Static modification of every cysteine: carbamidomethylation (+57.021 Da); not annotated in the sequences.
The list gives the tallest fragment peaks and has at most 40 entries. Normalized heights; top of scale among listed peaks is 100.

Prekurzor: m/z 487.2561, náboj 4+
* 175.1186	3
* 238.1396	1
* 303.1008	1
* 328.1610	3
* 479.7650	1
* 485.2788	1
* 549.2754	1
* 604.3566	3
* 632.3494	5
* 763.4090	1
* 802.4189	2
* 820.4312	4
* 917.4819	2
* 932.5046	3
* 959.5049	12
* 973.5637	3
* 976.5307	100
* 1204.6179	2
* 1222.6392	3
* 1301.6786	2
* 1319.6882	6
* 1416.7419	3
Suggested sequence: [Delta:H(2)C(2)]-M[Oxidation]EVKPPPGRPQPDSGRR, 0.40 / anything else, 0.60
Labelled peaks: y1 = 175.1186; y4++ = 238.1396; y11 = 1222.6392; y12 = 1319.6882; y13 = 1416.7419; b2 = 303.1008; y11-H2O = 1204.6179; y12-H2O = 1301.6786

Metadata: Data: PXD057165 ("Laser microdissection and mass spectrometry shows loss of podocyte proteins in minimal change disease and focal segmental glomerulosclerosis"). The sample under study is from Homo sapiens. Experimental condition: material: kidney glomeruli (laser-microdissected, FFPE biopsy); clinical group: membranous nephropathy. Protease: trypsin. Acquired on Q Exactive.